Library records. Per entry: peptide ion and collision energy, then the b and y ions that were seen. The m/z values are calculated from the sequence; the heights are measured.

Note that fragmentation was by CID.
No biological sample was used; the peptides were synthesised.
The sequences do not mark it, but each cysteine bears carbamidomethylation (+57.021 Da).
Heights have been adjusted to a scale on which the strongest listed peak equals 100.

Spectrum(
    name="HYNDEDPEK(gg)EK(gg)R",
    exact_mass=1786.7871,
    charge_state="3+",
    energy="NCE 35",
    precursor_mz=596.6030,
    peaks=[
    (301.130, 5.0, "b2"),
    (394.722, 6.0, "y4(2+)"),
    (417.257, 8.0, "y2"),
    (507.770, 100.0, "y6(2+)"),
    (530.199, 5.0, "b4"),
    (546.299, 6.0, "y3"),
    (565.283, 4.0, "y7(2+)"),
    (621.755, 2.0, "b9(2+)"),
    (629.805, 4.0, "y8(2+)"),
    (659.242, 4.0, "b5"),
    (686.276, 2.0, "b10(2+)"),
    (687.318, 1.0, "y9(2+)"),
    (744.340, 7.0, "y10(2+)"),
    (774.269, 53.0, "b6"),
    (788.437, 4.0, "y4"),
    (807.345, 2.0, "b11(2+)"),
    (825.871, 9.0, "y11(2+)"),
    (1000.364, 2.0, "b8")
]
)

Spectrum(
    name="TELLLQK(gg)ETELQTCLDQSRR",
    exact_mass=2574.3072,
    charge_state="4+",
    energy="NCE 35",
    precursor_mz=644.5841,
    peaks=[
    (231.098, 5.0, "b2"),
    (344.182, 5.0, "b3"),
    (457.266, 3.0, "b4"),
    (502.916, 1.0, "y12(3+)"),
    (518.254, 2.0, "y8(2+)"),
    (535.298, 1.0, "b8(2+)"),
    (546.311, 1.0, "y4"),
    (570.350, 2.0, "b5"),
    (582.283, 4.0, "y9(2+)"),
    (585.822, 2.0, "b9(2+)"),
    (626.643, 11.0, "y14(3+)"),
    (669.329, 6.0, "y15(3+)"),
    (698.408, 2.0, "b6"),
    (703.346, 6.0, "y11(2+)"),
    (707.024, 33.0, "y16(3+)"),
    (744.718, 27.0, "y17(3+)"),
    (753.870, 5.0, "y12(2+)"),
    (770.914, 2.0, "b12(2+)"),
    (782.413, 100.0, "y18(3+)"),
    (818.391, 3.0, "y13(2+)"),
    (825.427, 2.0, "y19(3+)"),
    (939.460, 3.0, "y14(2+)"),
    (940.546, 1.0, "b7")
]
)

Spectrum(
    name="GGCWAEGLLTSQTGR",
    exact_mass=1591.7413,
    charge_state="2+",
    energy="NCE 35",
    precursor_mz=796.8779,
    peaks=[
    (275.081, 7.4, "b3"),
    (333.188, 11.1, "y3"),
    (438.251, 3.7, "y8(2+)"),
    (461.247, 18.5, "y4"),
    (466.762, 3.7, "y9(2+)"),
    (531.283, 3.7, "y10(2+)"),
    (532.197, 11.1, "b5"),
    (548.279, 44.4, "y5"),
    (649.326, 81.5, "y6"),
    (659.841, 7.4, "y12(2+)"),
    (661.240, 25.9, "b6"),
    (718.261, 25.9, "b7"),
    (739.856, 48.1, "y13(2+)"),
    (762.410, 77.8, "y7"),
    (768.367, 100.0, "y14(2+)"),
    (831.345, 33.3, "b8"),
    (875.495, 14.8, "y8"),
    (932.516, 48.1, "y9"),
    (944.429, 44.4, "b9"),
    (1045.477, 29.6, "b10"),
    (1061.559, 33.3, "y10"),
    (1132.596, 33.3, "y11"),
    (1260.568, 14.8, "b12"),
    (1318.675, 7.4, "y12"),
    (1361.615, 3.7, "b13"),
    (1418.637, 7.4, "b14")
]
)

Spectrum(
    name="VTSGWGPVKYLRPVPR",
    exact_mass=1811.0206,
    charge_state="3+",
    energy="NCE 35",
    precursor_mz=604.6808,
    peaks=[
    (201.123, 3.0, "b2"),
    (345.177, 1.0, "b4"),
    (450.774, 3.0, "y7(2+)"),
    (468.293, 4.0, "y4"),
    (514.822, 3.0, "y8(2+)"),
    (531.256, 3.0, "b5"),
    (538.282, 100.0, "b10(2+)"),
    (564.356, 1.0, "y9(2+)"),
    (588.278, 3.0, "b6"),
    (594.824, 3.0, "b11(2+)"),
    (612.882, 20.0, "y10(2+)"),
    (641.393, 92.0, "y11(2+)"),
    (672.875, 2.0, "b12(2+)"),
    (685.330, 1.0, "b7"),
    (734.433, 17.0, "y12(2+)"),
    (737.478, 2.0, "y6"),
    (762.944, 17.0, "y13(2+)"),
    (784.399, 1.0, "b8"),
    (806.460, 76.0, "y14(2+)"),
    (856.983, 19.0, "y15(2+)")
]
)

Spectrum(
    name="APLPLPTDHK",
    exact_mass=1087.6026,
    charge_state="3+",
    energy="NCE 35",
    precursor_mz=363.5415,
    peaks=[
    (142.589, 5.3, "y2(2+)"),
    (147.113, 5.3, "y1"),
    (169.097, 24.6, "b2"),
    (282.181, 19.3, "b3"),
    (284.172, 15.8, "y2"),
    (299.153, 54.4, "y5(2+)"),
    (355.695, 5.3, "y6(2+)"),
    (379.234, 29.8, "b4"),
    (399.199, 8.8, "y3"),
    (404.222, 33.3, "y7(2+)"),
    (460.764, 100.0, "y8(2+)"),
    (471.756, 7.0, "b9(2+)"),
    (492.318, 36.8, "b5"),
    (500.246, 31.6, "y4"),
    (509.290, 77.2, "y9(2+)"),
    (597.299, 29.8, "y5"),
    (807.436, 7.0, "y7")
]
)

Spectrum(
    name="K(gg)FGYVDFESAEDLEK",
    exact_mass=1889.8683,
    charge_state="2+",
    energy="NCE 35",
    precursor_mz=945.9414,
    peaks=[
    (276.155, 2.0, "y2"),
    (389.239, 9.0, "y3"),
    (390.214, 24.0, "b2"),
    (447.235, 11.0, "b3"),
    (504.266, 11.0, "y4"),
    (591.762, 1.0, "y10(2+)"),
    (610.298, 31.0, "b4"),
    (633.309, 9.0, "y5"),
    (704.346, 12.0, "y6"),
    (709.367, 46.0, "b5"),
    (751.338, 1.0, "y13(2+)"),
    (791.378, 41.0, "y7"),
    (808.367, 2.0, "b13(2+)"),
    (824.394, 27.0, "b6"),
    (872.889, 2.0, "b14(2+)"),
    (920.421, 23.0, "y8"),
    (971.462, 11.0, "b7"),
    (1067.489, 49.0, "y9"),
    (1100.505, 23.0, "b8"),
    (1182.516, 94.0, "y10"),
    (1187.537, 6.0, "b9"),
    (1258.574, 7.0, "b10"),
    (1281.584, 82.0, "y11"),
    (1387.616, 10.0, "b11"),
    (1444.648, 21.0, "y12"),
    (1501.669, 100.0, "y13"),
    (1502.643, 46.0, "b12"),
    (1615.728, 9.0, "b13"),
    (1648.738, 8.0, "y14"),
    (1744.770, 9.0, "b14")
]
)

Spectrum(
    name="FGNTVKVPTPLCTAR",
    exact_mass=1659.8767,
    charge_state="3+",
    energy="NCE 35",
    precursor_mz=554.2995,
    peaks=[
    (205.097, 6.5, "b2"),
    (254.121, 1.6, "y4(2+)"),
    (319.140, 8.1, "b3"),
    (347.204, 8.1, "y3"),
    (359.189, 100.0, "y6(2+)"),
    (373.713, 3.2, "b7(2+)"),
    (409.713, 3.2, "y7(2+)"),
    (420.188, 14.5, "b4"),
    (422.240, 6.5, "b8(2+)"),
    (458.239, 22.6, "y8(2+)"),
    (472.764, 38.7, "b9(2+)"),
    (507.234, 38.7, "y4"),
    (519.256, 17.7, "b5"),
    (521.290, 9.7, "b10(2+)"),
    (571.821, 24.2, "y10(2+)"),
    (577.832, 14.5, "b11(2+)"),
    (620.318, 12.9, "y5"),
    (621.355, 17.7, "y11(2+)"),
    (647.351, 4.8, "b6"),
    (657.847, 4.8, "b12(2+)"),
    (671.879, 17.7, "y12(2+)"),
    (708.371, 6.5, "b13(2+)"),
    (717.371, 75.8, "y6"),
    (728.901, 16.1, "y13(2+)"),
    (743.890, 3.2, "b14(2+)"),
    (746.420, 30.6, "b7"),
    (757.411, 14.5, "y14(2+)"),
    (818.419, 3.2, "y7"),
    (915.472, 4.8, "y8"),
    (944.520, 41.9, "b9")
]
)

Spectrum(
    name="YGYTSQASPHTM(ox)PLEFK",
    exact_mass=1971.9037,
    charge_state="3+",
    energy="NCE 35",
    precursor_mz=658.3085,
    peaks=[
    (221.092, 6.0, "b2"),
    (294.181, 16.0, "y2"),
    (384.155, 14.0, "b3"),
    (485.203, 9.0, "b4"),
    (509.755, 13.0, "y8(2+)"),
    (546.741, 1.0, "b10(2+)"),
    (558.281, 18.0, "y9(2+)"),
    (572.235, 3.0, "b5"),
    (601.797, 28.0, "y10(2+)"),
    (633.361, 3.0, "y5"),
    (637.316, 47.0, "y11(2+)"),
    (700.294, 5.0, "b6"),
    (701.345, 20.0, "y12(2+)"),
    (744.861, 80.0, "y13(2+)"),
    (771.331, 7.0, "b7"),
    (775.851, 2.0, "b14(2+)"),
    (780.396, 1.0, "y6"),
    (795.385, 100.0, "y14(2+)"),
    (840.372, 28.0, "b15(2+)"),
    (858.363, 4.0, "b8"),
    (876.917, 52.0, "y15(2+)"),
    (881.444, 2.0, "y7"),
    (905.427, 47.0, "y16(2+)"),
    (913.906, 2.0, "b16(2+)"),
    (1115.555, 3.0, "y9")
]
)

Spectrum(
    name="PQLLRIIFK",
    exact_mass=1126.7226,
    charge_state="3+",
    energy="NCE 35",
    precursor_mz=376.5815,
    peaks=[
    (147.113, 7.0, "y1"),
    (226.119, 16.0, "b2"),
    (260.678, 1.0, "y4(2+)"),
    (294.181, 6.0, "y2"),
    (304.698, 11.0, "b5(2+)"),
    (339.203, 7.0, "b3"),
    (361.240, 11.0, "b6(2+)"),
    (395.271, 10.0, "y6(2+)"),
    (407.265, 2.0, "y3"),
    (417.782, 25.0, "b7(2+)"),
    (452.287, 100.0, "b4"),
    (491.316, 7.0, "b8(2+)"),
    (515.842, 43.0, "y8(2+)"),
    (520.349, 3.0, "y4"),
    (608.388, 2.0, "b5"),
    (721.472, 5.0, "b6"),
    (834.556, 4.0, "b7")
]
)

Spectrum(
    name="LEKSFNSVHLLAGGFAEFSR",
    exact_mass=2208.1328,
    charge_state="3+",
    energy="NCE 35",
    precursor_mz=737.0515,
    peaks=[
    (229.634, 1.0, "b4(2+)"),
    (243.134, 6.0, "b2"),
    (262.151, 3.0, "y2"),
    (360.190, 3.0, "b6(2+)"),
    (371.229, 6.0, "b3"),
    (407.198, 1.0, "y7(2+)"),
    (409.219, 7.0, "y3"),
    (435.709, 3.0, "y8(2+)"),
    (453.240, 3.0, "b8(2+)"),
    (458.261, 6.0, "b4"),
    (471.227, 3.0, "y9(2+)"),
    (521.769, 37.0, "b9(2+)"),
    (527.769, 5.0, "y10(2+)"),
    (538.262, 12.0, "y4"),
    (578.311, 54.0, "b10(2+)"),
    (584.311, 5.0, "y11(2+)"),
    (605.329, 6.0, "b5"),
    (609.299, 32.0, "y5"),
    (634.854, 72.0, "b11(2+)"),
    (652.841, 30.0, "y12(2+)"),
    (670.372, 100.0, "b12(2+)"),
    (698.883, 37.0, "b13(2+)"),
    (702.375, 9.0, "y13(2+)"),
    (719.372, 50.0, "b6"),
    (727.394, 35.0, "b14(2+)"),
    (745.891, 2.0, "y14(2+)"),
    (756.367, 15.0, "y6"),
    (800.928, 13.0, "b15(2+)"),
    (802.913, 6.0, "y15(2+)"),
    (806.404, 4.0, "b7"),
    (813.389, 34.0, "y7"),
    (836.446, 14.0, "b16(2+)"),
    (870.410, 87.0, "y8"),
    (876.447, 18.0, "y16(2+)"),
    (900.968, 10.0, "b17(2+)"),
    (905.473, 15.0, "b8"),
    (919.963, 82.0, "y17(2+)"),
    (941.448, 84.0, "y9"),
    (974.502, 10.0, "b18(2+)"),
    (984.010, 23.0, "y18(2+)"),
    (1018.018, 4.0, "b19(2+)"),
    (1042.532, 7.0, "b9"),
    (1048.532, 3.0, "y19(2+)"),
    (1054.532, 49.0, "y10"),
    (1155.616, 2.0, "b10"),
    (1167.616, 13.0, "y11"),
    (1304.675, 4.0, "y12")
]
)

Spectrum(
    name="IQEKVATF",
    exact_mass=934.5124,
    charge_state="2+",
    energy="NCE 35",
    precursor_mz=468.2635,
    peaks=[
    (166.086, 14.0, "y1"),
    (242.150, 34.0, "b2"),
    (267.134, 12.0, "y2"),
    (338.171, 2.0, "y3"),
    (371.193, 10.0, "b3"),
    (385.724, 11.0, "b7(2+)"),
    (411.721, 22.0, "y7(2+)"),
    (437.239, 2.0, "y4"),
    (499.287, 2.0, "b4"),
    (565.334, 10.0, "y5"),
    (598.356, 4.0, "b5"),
    (669.393, 13.0, "b6"),
    (694.377, 100.0, "y6"),
    (770.441, 20.0, "b7"),
    (822.436, 7.0, "y7")
]
)

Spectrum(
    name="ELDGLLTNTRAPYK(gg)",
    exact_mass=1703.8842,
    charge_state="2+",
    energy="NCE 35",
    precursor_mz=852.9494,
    peaks=[
    (261.156, 17.0, "y1"),
    (358.161, 4.0, "b3"),
    (415.182, 9.0, "b4"),
    (424.219, 15.0, "y2"),
    (482.254, 15.0, "y7(2+)"),
    (521.272, 94.0, "y3"),
    (528.266, 18.0, "b5"),
    (532.778, 1.0, "y8(2+)"),
    (557.299, 4.0, "b10(2+)"),
    (589.320, 13.0, "y9(2+)"),
    (592.309, 54.0, "y4"),
    (592.817, 8.0, "b11(2+)"),
    (641.350, 16.0, "b6"),
    (645.862, 3.0, "y10(2+)"),
    (674.373, 37.0, "y11(2+)"),
    (722.875, 11.0, "b13(2+)"),
    (731.886, 17.0, "y12(2+)"),
    (742.398, 9.0, "b7"),
    (748.410, 32.0, "y5"),
    (788.428, 12.0, "y13(2+)"),
    (957.489, 7.0, "b9"),
    (963.501, 53.0, "y7"),
    (1064.548, 100.0, "y8"),
    (1113.590, 40.0, "b10"),
    (1177.632, 76.0, "y9"),
    (1184.627, 88.0, "b11"),
    (1281.680, 5.0, "b12"),
    (1290.716, 4.0, "y10"),
    (1347.738, 4.0, "y11"),
    (1444.743, 27.0, "b13"),
    (1462.765, 3.0, "y12")
]
)